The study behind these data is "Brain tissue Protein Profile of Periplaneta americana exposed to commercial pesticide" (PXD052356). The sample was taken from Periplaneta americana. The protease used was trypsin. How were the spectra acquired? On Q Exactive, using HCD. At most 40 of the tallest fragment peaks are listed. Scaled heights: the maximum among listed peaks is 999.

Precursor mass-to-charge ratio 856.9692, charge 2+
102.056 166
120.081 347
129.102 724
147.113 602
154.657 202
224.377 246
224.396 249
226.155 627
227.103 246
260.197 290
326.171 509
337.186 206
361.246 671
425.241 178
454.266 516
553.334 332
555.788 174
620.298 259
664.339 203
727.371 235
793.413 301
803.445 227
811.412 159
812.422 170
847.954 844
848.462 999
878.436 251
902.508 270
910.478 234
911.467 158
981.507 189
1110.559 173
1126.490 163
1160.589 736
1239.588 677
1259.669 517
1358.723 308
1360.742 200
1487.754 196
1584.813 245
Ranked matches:
- KPEVVEEVAEEITIK, 0.99
Modifications: none | Calculated monoisotopic mass: 1711.9244 Da | Precursor error: -0.3 ppm | Share of listed intensity explained: 79% | Protein: Titin (ANN_21788, A0ABQ8S6R5) | Species: Periplaneta americana | Stretches of unproven order: none
Fragment assignments: {"848.462": "prec-NH3^2", "847.954": "prec-H2O^2", "1160.589": "y10", "129.102": "y1-H2O", "1239.588": "b11", "361.246": "y3", "226.155": "b2", "147.113": "y1", "1259.669": "y11", "454.266": "b4", "553.334": "b5", "1358.723": "y12", "793.413": "b7-H2O", "260.197": "y2", "902.508": "y8", "620.298": "b11^2", "227.103": "int. PE", "1584.813": "y14", "727.371": "b13^2", "910.478": "b8", "803.445": "y7", "337.186": "b3-H2O", "1487.754": "y13", "981.507": "b9", "555.788": "b10^2", "1110.559": "b10", "102.056": "imm(E)", "811.412": "b7"}